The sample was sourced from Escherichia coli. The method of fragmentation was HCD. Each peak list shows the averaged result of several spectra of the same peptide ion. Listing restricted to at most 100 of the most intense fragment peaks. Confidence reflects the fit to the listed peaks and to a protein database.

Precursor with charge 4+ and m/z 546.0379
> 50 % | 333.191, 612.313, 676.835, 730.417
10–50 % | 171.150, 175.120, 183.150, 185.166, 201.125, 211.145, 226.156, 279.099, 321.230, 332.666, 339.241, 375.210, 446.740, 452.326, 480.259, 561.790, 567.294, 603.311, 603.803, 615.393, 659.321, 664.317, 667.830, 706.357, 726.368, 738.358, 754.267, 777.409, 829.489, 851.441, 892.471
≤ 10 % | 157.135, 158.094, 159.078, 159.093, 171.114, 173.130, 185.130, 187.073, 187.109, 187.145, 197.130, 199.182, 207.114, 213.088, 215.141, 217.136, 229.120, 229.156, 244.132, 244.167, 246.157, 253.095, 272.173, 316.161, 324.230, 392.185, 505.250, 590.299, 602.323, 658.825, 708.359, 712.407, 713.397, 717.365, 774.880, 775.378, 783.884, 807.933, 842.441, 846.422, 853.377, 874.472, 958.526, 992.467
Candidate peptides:
1. KPIIYDVETLRDGNSFSAR [secure]
Calculated monoisotopic mass: 2180.1226 Da; Matched intensity: 74%; Cleavages seen: 15 of 18; Protein match: Acyl-CoA thioesterase 2 (tesB, P0AGG2); Organism: Escherichia coli; Stretches of unproven order: K1-P2, R11-D12, G13-N14
Ion assignments:
- y1-NH3, 158.094
- internal SA, 159.078
- y1, 175.120
- internal PI-CO, 183.150
- internal TL-CO, 187.145
- internal TL-H2O, 197.130
- internal VE-CO, 201.125
- internal PI, 211.145
- internal TL, 215.141
- b2, 226.156
- internal VE, 229.120
- y2, 246.157
- internal YD, 279.099
- y3-NH3, 316.161
- b3-H2O, 321.230
- internal PII, 324.230
- y3, 333.191
- b3, 339.241
- internal IYD, 392.185
- b4, 452.326
- y4, 480.259
- y9(2+), 505.250
- y10(2+), 561.790
- y5, 567.294
- internal PIIYD, 602.323
- y11-H2O(2+), 603.311
- y11-NH3(2+), 603.803
- y11(2+), 612.313
- b5, 615.393
- y12-H2O(2+), 667.830
- y12(2+), 676.835
- b6-H2O, 712.407
- b6-NH3, 713.397
- y13-H2O(2+), 717.365
- y13(2+), 726.368
- b6, 730.417
- y7, 738.358
- y14-H2O(2+), 774.880
- y14-H2O(2+)+i, 775.378
- y14(2+), 783.884
- b14(2+), 807.933
- b7, 829.489
- b15-H2O(2+), 842.441
- b15(2+), 851.441
- b8, 958.526
- y9-NH3, 992.467